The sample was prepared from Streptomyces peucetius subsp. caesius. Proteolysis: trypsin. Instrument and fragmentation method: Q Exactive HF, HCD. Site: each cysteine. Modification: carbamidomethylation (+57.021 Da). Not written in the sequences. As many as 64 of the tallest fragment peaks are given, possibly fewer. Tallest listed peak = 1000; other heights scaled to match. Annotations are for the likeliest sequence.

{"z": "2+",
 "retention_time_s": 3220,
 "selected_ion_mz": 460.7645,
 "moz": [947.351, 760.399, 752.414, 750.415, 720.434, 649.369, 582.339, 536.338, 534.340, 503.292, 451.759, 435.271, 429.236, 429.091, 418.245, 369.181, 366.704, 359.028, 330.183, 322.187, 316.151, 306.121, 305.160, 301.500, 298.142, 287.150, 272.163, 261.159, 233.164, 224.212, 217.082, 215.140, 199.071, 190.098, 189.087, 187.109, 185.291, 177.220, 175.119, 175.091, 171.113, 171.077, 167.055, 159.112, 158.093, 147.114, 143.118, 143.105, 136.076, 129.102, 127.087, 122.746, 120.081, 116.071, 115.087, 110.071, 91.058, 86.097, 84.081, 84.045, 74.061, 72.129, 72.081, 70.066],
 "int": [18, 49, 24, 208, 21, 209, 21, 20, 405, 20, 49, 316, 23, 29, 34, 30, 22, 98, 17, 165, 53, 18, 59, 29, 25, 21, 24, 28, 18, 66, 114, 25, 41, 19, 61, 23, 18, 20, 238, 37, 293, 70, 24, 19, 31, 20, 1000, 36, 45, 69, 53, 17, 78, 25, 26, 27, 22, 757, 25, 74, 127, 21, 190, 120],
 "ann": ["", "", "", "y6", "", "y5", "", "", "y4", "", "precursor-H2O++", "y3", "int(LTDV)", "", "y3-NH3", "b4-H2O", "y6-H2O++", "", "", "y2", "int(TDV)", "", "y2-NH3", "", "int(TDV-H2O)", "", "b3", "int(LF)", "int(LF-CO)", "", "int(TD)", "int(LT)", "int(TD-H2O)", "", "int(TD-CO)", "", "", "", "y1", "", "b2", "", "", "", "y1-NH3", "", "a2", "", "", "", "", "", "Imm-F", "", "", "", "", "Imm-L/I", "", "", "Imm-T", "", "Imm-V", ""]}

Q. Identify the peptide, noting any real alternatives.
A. GLTDVLFR
Confidence: 0.99
Alternatives: none close

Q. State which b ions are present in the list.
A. b2 and b3.

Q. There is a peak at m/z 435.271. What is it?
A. The peak at m/z 435.271 is y3: the last 3 residues (LFR), charge 1+.

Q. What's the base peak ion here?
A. m/z: 143.118 | Ion: a2 | Description: the first 2 residues (GL), charge 1+, minus CO